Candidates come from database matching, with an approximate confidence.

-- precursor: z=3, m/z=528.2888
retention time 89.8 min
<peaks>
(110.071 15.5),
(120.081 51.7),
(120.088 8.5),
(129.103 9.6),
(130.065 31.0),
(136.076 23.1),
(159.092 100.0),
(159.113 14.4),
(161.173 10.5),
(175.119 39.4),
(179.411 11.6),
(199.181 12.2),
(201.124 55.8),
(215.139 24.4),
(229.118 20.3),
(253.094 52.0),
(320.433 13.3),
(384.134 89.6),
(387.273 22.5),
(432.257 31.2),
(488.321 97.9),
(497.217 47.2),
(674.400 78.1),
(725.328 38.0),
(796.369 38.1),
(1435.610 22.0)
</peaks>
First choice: DHMILDALWTLVR 99%
PTMs: none | Elemental formula: C72H115N19O19S | Mass error: +6.8 ppm | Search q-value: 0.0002
Annotation:
imm. H: 110.07
imm. W: 159.09
y1: 175.12
internal LD-28: 201.12
internal TL: 215.14
internal LD: 229.12
b2: 253.09
b3: 384.13
y3: 387.27
y4: 488.32
b4: 497.22
y5: 674.40
b6: 725.33
b7: 796.37

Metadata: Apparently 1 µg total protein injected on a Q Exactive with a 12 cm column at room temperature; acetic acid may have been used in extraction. Proteolytic enzyme: trypsin. Method used for fragmentation: HCD.